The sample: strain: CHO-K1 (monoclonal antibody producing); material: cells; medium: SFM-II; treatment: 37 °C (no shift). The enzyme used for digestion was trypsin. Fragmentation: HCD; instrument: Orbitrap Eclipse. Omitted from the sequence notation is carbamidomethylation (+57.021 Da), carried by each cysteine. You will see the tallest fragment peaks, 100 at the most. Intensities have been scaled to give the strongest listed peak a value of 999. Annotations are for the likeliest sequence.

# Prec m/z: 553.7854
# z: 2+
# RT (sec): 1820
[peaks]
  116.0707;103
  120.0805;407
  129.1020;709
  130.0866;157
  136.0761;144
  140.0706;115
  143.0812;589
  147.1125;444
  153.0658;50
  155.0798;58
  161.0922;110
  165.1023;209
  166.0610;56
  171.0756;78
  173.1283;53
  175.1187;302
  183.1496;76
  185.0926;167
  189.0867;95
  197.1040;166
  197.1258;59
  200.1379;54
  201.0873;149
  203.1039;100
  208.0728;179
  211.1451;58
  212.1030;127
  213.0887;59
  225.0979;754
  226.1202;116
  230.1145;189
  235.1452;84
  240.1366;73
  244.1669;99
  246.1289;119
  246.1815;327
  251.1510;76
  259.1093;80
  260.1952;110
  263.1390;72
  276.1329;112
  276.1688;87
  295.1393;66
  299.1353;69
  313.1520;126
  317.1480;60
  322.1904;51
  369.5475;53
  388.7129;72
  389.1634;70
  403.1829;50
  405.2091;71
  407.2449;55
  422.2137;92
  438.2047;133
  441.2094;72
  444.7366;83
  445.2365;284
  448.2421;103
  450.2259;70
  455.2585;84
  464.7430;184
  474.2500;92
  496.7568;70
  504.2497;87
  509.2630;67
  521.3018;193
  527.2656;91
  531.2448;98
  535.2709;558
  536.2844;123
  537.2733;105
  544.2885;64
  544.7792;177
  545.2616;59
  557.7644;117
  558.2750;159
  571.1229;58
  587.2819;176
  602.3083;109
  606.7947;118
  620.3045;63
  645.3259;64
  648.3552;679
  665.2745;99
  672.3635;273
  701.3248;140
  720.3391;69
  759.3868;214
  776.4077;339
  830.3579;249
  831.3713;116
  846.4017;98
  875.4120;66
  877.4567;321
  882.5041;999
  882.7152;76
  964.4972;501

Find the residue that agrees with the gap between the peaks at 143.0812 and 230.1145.
Here the gap is 87.0333, a match for serine (S) with its residue mass of 87.0320.

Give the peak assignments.
y1-18 129.1020
y6 648.3552
b2 143.0812
y5 535.2709
y9 964.4972
y1 147.1125
y7 776.4077
y2 246.1815
y8 877.4567
y7-17 759.3868
b3 230.1145
p-18^2+ 544.7792
y1-17 130.0866
b3-18 212.1030
b4-18 313.1520
y4 448.2421
y7^2+ 388.7129
b5-18 441.2094
internal SSDV 389.1634
y10-18^2+ 509.2630
internal ISSD 403.1829

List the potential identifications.
AASTQISSDVK - very strong

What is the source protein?
Treacle protein isoform X2 (Tcof1, A0A9J7GTW8), residues 963 to 973.

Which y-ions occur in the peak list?
y1, y2, y4, y5, y6, y7, y8 and y9.

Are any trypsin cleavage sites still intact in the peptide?
No missed sites.